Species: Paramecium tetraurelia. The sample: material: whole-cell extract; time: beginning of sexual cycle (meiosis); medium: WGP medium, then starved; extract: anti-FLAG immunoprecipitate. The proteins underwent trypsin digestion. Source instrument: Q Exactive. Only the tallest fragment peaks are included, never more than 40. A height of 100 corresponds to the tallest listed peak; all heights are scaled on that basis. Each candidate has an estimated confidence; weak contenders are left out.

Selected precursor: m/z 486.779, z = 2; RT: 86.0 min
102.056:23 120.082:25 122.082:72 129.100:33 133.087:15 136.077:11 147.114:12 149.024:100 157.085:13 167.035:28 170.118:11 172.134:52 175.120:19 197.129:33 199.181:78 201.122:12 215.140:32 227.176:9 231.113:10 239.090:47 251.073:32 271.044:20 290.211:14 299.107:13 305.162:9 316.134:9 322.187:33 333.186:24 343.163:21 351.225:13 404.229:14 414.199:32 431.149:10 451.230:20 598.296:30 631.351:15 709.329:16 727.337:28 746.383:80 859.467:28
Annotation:
147.114 y1 +K
333.186 y2 +W
404.229 y3 +A
631.351 y5 +LN
746.383 y6 +D
859.467 y7 +I
227.176 b2 +II
199.181 a2
343.163 DLN internal
414.199 DLNA internal
Proposed sequence: IIDLNAWK
P(correct): 0.99
PTMs: none
Elemental formula: C46H73N11O12
Calculated monoisotopic mass: 971.5440 Da
Share of listed intensity explained: 29%
Backbone bonds with an ion: 6 of 7
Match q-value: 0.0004